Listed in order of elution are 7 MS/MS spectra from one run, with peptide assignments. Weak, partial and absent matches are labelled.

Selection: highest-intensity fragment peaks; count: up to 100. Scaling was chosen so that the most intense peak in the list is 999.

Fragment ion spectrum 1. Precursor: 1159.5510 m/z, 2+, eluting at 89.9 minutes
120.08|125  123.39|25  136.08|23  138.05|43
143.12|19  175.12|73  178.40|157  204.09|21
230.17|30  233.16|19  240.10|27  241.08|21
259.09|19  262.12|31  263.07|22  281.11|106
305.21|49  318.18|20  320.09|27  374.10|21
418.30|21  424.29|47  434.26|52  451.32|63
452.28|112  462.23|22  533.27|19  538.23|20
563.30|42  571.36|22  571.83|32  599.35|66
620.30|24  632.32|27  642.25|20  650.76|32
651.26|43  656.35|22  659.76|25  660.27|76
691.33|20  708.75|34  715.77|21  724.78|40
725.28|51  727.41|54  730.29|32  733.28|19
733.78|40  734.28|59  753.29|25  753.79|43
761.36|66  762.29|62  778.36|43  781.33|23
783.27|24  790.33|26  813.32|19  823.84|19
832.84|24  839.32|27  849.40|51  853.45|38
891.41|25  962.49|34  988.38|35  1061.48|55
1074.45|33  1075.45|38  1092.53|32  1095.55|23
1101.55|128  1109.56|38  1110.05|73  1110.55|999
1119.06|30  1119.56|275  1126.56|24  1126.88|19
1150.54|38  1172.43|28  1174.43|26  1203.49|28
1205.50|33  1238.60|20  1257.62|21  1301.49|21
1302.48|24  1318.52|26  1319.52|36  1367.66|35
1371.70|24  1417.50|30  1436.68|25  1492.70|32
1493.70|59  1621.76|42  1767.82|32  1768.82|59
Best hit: [+304.2071]-FFQGS[+79.9663]QEFLASASASAER as its M+1 isotope (confidence 0.99)
Explained peaks:
120.08: imm F
175.12: y1
305.21: cleaved tag
424.29: a1
452.28: b1
462.23: y4
533.27: y5
571.36: a2
599.35: b2
620.30: y6
691.33: y7
727.41: b3
778.36: y8
849.40: y9
853.45: b5-H3PO4
962.49: y10
1061.48: b6-H2O
1092.53: y11-NH3
1109.56: y11
1110.05: prec-H3PO4++
1110.55: b7-H3PO4
1150.54: prec-NH3++
1238.60: y12
1257.62: b8-H3PO4
1492.70: y15-H3PO4
1493.70: y15-H3PO4 isotope

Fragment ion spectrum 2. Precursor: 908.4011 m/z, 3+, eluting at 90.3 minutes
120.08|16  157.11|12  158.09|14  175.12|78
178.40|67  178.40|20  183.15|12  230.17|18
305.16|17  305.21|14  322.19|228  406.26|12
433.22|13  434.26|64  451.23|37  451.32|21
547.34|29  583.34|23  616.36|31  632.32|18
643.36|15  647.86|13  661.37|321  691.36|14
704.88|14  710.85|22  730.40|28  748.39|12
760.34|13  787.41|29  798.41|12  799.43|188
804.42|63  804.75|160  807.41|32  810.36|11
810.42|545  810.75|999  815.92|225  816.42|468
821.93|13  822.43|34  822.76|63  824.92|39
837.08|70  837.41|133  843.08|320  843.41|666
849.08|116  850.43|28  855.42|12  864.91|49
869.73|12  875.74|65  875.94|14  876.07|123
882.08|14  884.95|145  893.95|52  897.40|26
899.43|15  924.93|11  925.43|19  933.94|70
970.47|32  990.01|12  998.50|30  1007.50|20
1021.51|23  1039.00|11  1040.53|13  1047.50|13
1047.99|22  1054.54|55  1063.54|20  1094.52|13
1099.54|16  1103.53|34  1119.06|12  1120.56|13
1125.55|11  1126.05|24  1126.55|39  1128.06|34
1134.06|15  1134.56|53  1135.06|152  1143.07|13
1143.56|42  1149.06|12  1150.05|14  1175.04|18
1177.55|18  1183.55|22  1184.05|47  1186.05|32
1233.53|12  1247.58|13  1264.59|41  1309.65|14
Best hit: [+304.2071]-ELS[+79.9663]NS[+79.9663]PLRENSFGS[+79.9663]PLEFR (confidence 0.55) or [+304.2071]-ELS[+79.9663]NS[+79.9663]PLRENS[+79.9663]FGSPLEFR (confidence 0.40)
Positional isomers that this scan does not fully resolve.
Explained peaks for the first candidate:
120.08: imm F
157.11: y1-H2O
158.09: y1-NH3
175.12: y1
305.16: y2-NH3
305.21: cleaved tag
322.19: y2
406.26: a1
433.22: y3-H2O
434.26: b1
451.23: y3
547.34: b2
616.36: b3-H3PO4
632.32: b8-H3PO4++
643.36: y5-H2O
661.37: y5
710.85: y12-H3PO4++
730.40: b4-H3PO4
787.41: y7-H3PO4
815.92: y14-H3PO4++
864.91: y14++
875.74: prec-H3PO4+++
876.07: prec-H3PO4+++ isotope
897.40: b5-H3PO4
899.43: b13-H3PO4++
1021.51: y9-H3PO4
1233.53: y10
1264.59: y11-H3PO4

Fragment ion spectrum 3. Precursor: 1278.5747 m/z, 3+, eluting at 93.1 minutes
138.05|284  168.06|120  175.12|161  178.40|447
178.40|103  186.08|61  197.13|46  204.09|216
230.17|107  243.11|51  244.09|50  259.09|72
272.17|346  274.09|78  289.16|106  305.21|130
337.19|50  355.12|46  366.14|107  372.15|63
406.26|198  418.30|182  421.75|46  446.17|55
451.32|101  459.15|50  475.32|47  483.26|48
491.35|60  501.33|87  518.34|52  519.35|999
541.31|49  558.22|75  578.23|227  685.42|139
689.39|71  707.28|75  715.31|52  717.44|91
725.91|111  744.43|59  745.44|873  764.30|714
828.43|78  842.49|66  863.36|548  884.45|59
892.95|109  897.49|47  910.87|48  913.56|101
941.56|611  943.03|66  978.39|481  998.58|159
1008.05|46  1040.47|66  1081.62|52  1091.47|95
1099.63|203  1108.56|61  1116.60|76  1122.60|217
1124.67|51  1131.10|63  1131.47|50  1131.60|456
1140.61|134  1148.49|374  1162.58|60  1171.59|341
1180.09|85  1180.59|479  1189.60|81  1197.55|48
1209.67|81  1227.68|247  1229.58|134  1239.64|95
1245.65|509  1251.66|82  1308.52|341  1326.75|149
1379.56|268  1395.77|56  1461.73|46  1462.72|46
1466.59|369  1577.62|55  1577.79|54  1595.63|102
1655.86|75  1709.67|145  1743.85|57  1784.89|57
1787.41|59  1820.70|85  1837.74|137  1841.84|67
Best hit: [+304.2071]-TLPEPVGTQVS[+79.9663]MEEIQNESAC[+57.0215]GLDVGEC[+57.0215]ENR as its M+1 isotope (confidence 0.99)
Explained peaks:
175.12: y1
197.13: int(PV)
243.11: int(QN)
244.09: int(NE)
259.09: int(EE)
289.16: y2
305.21: cleaved tag
372.15: int(QNE)
406.26: b1
446.17: int(C[+57.0215]GLD)
483.26: int(PVGTQ)
491.35: a2
501.33: b2-H2O
519.35: b2
578.23: y4
707.28: y5
717.44: a4
745.44: b4
764.30: y6
842.49: b5
863.36: y7
913.56: a6
941.56: b6
978.39: y8
998.58: b7
1081.62: b8-H2O
1091.47: y9
1099.63: b8
1131.47: y10-NH3
1148.49: y10
1209.67: b9-H2O
1227.68: b9
1308.52: y11
1326.75: b10
1379.56: y12
1395.77: b11-H3PO4
1466.59: y13
1577.62: y14-H2O
1595.63: y14
1655.86: b13-H3PO4
1709.67: y15
1784.89: b14-H3PO4
1820.70: y16-NH3
1837.74: y16

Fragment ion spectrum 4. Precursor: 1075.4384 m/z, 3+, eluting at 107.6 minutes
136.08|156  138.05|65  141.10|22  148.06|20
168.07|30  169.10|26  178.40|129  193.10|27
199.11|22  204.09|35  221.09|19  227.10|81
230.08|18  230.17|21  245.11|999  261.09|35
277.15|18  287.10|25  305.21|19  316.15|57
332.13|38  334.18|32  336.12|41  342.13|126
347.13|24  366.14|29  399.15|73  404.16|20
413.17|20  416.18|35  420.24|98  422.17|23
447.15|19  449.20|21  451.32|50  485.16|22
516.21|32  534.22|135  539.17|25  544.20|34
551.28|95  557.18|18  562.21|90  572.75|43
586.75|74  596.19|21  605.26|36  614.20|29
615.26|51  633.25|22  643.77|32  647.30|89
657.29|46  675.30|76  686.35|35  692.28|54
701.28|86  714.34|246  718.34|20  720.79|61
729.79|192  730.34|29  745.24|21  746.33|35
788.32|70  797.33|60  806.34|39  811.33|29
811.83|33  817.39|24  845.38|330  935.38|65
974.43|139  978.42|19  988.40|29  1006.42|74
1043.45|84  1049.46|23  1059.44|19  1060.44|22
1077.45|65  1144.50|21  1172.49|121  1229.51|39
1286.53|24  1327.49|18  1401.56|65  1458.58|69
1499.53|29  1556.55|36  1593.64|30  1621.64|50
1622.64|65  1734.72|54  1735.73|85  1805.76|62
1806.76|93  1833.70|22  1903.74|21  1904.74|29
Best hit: [+304.2071]-DMYMES[+79.9663]EGGDGYLAPEN[+0.9840]GYLMEAAPE (confidence 0.85)
Explained peaks:
136.08: imm Y
141.10: int(AP-CO)
148.06: y1
169.10: int(AP)
193.10: int(GY-CO)
221.09: int(GY)
227.10: y2-H2O
230.08: int(GGD)
245.11: y2
261.09: int(ME)
277.15: int(YL)
287.10: int(GGDG)
305.21: cleaved tag
316.15: y3
332.13: int(MEA)
334.18: int(GYL)
336.12: int(DGY)
342.13: int(PEN[+0.9840])
399.15: int(PEN[+0.9840]G)
413.17: int(APEN[+0.9840])
420.24: b1
449.20: int(DGYL)
551.28: b2
562.21: int(PEN[+0.9840]GY)
675.30: int(PEN[+0.9840]GYL)
686.35: a3
714.34: b3
817.39: a4
845.38: b4
974.43: b5
1043.45: b6-H3PO4
1077.45: y10-H2O
1172.49: b7-H3PO4
1229.51: b8-H3PO4
1286.53: b9-H3PO4
1327.49: b8
1401.56: b10-H3PO4
1458.58: b11-H3PO4
1499.53: b10
1556.55: b11
1621.64: b12-H3PO4
1622.64: b12-H3PO4 isotope
1734.72: b13-H3PO4
1735.73: b13-H3PO4 isotope
1805.76: b14-H3PO4
1806.76: b14-H3PO4 isotope
1903.74: b14
1904.74: b14 isotope

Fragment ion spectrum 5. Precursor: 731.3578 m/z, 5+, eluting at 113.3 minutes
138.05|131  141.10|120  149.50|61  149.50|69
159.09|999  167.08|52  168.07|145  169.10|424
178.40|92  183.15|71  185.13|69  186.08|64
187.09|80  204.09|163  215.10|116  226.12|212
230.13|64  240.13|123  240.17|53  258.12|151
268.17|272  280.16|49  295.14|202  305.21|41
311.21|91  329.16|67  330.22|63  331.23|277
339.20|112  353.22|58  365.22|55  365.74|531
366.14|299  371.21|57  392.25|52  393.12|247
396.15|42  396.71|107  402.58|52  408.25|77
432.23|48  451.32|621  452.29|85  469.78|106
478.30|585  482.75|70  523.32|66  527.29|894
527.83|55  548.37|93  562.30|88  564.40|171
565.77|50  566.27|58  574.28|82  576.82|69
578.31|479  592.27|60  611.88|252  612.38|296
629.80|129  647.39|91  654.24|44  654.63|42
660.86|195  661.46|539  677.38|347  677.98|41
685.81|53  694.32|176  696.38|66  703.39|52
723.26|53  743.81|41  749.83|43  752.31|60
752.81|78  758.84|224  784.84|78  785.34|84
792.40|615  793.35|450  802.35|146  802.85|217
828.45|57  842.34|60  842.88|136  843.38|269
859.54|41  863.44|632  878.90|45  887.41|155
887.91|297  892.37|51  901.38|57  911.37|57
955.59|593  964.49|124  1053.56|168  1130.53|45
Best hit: [+304.2071]-SGEVDATS[+79.9663]DQEESVAWALAPAVPQS[+79.9663]PLK[+304.2071] as its M+2 isotope (confidence 0.85) or [+304.2071]-SGEVDATSDQEES[+79.9663]VAWALAPAVPQS[+79.9663]PLK[+304.2071] as its M+2 isotope (confidence 0.15)
Positional isomers that this scan does not fully resolve.
Explained peaks for the first candidate:
141.10: int(AP-CO)
159.09: imm W
169.10: int(AP)
185.13: int(AL)
215.10: int(VD)
226.12: int(PQ)
230.13: int(AW-CO)
240.13: int(APA)
258.12: int(AW)
268.17: int(PAV)
305.21: cleaved tag
329.16: int(AWA)
331.23: y3++
339.20: int(APAV)
353.22: int(ALAP)
365.22: int(PAVP)
365.74: y4-H3PO4++
371.21: int(WAL)
392.25: b1
393.12: int(PQS[+79.9663])
451.32: y1
478.30: y6-H3PO4++
527.29: y6++
527.83: y7-H3PO4++
564.40: y2
576.82: y7++
578.31: b3
611.88: y9-H3PO4++
612.38: y9-H3PO4++ isotope
647.39: y10-H3PO4++
660.86: y9++
661.46: y3
677.38: b4
696.38: y10++
792.40: b5
828.45: y4
863.44: b6
955.59: y6-H3PO4
964.49: b7
1053.56: y6

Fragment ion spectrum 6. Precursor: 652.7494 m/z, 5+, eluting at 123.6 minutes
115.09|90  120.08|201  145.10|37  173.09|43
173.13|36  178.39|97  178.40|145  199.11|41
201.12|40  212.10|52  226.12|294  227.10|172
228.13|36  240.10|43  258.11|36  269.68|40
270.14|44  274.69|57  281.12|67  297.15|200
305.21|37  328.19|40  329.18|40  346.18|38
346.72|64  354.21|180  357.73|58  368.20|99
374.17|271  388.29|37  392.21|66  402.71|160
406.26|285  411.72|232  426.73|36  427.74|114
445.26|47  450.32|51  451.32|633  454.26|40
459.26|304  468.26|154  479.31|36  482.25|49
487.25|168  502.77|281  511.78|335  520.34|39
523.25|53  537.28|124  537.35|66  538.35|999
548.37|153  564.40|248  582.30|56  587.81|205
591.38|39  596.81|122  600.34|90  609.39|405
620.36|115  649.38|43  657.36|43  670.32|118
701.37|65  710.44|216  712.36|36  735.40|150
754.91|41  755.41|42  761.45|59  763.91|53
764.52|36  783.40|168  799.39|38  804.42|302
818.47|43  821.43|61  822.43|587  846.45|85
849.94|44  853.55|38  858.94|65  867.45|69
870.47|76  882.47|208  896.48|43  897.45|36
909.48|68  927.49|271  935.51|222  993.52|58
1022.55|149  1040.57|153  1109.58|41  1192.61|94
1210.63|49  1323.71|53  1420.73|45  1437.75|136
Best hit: [+304.2071]-TPS[-18.0106]YSISSTLNPQAPEFILGC[+57.0215]TASK[+304.2071] (confidence 0.80)
Explained peaks:
120.08: imm F
145.10: int(TA-CO)
173.09: int(TA)
173.13: int(SI-CO)
199.11: int(PE-CO)
201.12: int(SI)
212.10: int(NP)
226.12: int(PQ)
227.10: int(PE)
228.13: int(LN)
269.68: y2++
297.15: int(PQA)
305.21: cleaved tag
329.18: int(TLN)
346.72: y4-H2O++
374.17: int(PEF)
406.26: b1
426.73: y5-H2O++
451.32: y1
487.25: int(PEFI)
520.34: y2-H2O
523.25: int(PQAPE)
538.35: y2
591.38: y3-H2O
600.34: int(PEFIL)
609.39: y3
657.36: int(PEFILG)
670.32: int(PQAPEF)
710.44: y4
735.40: b4
754.91: y11-H2O++
755.41: y11-NH3++
763.91: y11++
804.42: b5-H2O
822.43: b5
870.47: y5
909.48: y6-H2O
927.49: y6
935.51: b6
1022.55: b7
1040.57: y7
1109.58: b8
1192.61: b9-H2O
1210.63: b9
1323.71: b10
1420.73: b11-NH3
1437.75: b11

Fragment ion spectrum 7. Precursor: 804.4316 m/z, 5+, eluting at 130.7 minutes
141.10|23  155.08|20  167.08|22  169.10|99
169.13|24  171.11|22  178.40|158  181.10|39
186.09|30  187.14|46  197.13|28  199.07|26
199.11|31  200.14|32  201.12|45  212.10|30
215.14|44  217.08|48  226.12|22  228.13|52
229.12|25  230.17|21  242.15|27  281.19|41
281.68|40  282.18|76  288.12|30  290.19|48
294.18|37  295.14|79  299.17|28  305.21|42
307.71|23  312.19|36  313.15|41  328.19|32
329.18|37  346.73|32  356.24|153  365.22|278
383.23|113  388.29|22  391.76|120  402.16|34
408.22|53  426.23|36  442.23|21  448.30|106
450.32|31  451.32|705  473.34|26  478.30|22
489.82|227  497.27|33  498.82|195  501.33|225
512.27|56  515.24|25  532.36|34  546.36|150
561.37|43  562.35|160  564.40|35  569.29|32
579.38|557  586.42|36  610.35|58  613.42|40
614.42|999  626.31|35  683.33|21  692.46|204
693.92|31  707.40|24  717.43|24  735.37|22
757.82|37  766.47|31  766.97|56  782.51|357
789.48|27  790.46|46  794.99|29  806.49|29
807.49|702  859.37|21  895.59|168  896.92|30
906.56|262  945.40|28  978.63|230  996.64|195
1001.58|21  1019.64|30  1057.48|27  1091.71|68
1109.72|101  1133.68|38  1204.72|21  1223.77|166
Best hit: [+304.2071]-PVLPALTINPTIAEGPS[+79.9663]PTSEGASEANLVDLQK[+304.2071] (confidence 0.55) or [+304.2071]-PVLPALTINPTIAEGPSPTSEGAS[+79.9663]EANLVDLQK[+304.2071] (confidence 0.10) or [+304.2071]-PVLPALTINPTIAEGPSPTS[+79.9663]EGASEANLVDLQK[+304.2071] (confidence 0.10) or [+304.2071]-PVLPALTINPT[+79.9663]IAEGPSPTSEGASEANLVDLQK[+304.2071] (confidence 0.05)
Positional isomers that this scan does not fully resolve.
Explained peaks for the first candidate:
141.10: int(PA-CO)
155.08: int(GP)
169.10: int(PA)
171.11: int(PT-CO)
181.10: int(PT-H2O)
186.09: int(AN)
187.14: int(LT-CO)
197.13: int(LT-H2O)
199.07: int(SE-H2O)
199.11: int(PT)
200.14: int(IN-CO)
201.12: int(DL-CO)
212.10: int(NP)
215.14: int(LT)
217.08: int(SE)
228.13: int(IN)
229.12: int(DL)
242.15: int(LQ)
281.68: y2-NH3++
282.18: int(LPA)
288.12: int(ASE)
290.19: y2++
294.18: int(PTI-H2O)
295.14: int(NPT-H2O)
299.17: int(ANL)
305.21: cleaved tag
312.19: int(PTI)
313.15: int(NPT)
328.19: int(LVD)
329.18: int(TIN)
346.73: y3++
383.23: int(PALT)
402.16: int(SEAN)
426.23: int(TINP)
442.23: int(NLVD)
451.32: y1
473.34: a2
501.33: b2
512.27: int(PTIAE)
561.37: y2-H2O
562.35: y2-NH3
569.29: int(PTIAEG)
579.38: y2
586.42: a3
610.35: int(PALTIN)
614.42: b3
692.46: y3
782.51: b5
789.48: y4-H2O
790.46: y4-NH3
807.49: y4
895.59: b6
906.56: y5
978.63: b7-H2O
996.64: b7
1019.64: y6
1091.71: b8-H2O
1109.72: b8
1133.68: y7
1204.72: y8
1223.77: b9

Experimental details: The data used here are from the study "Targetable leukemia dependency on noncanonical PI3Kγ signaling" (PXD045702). Taxonomy: Homo sapiens. Experimental condition: extract: phosphopeptide enrichment (Fe-NTA). Digestion enzyme: trypsin. Acquisition: HCD on Orbitrap Fusion Lumos.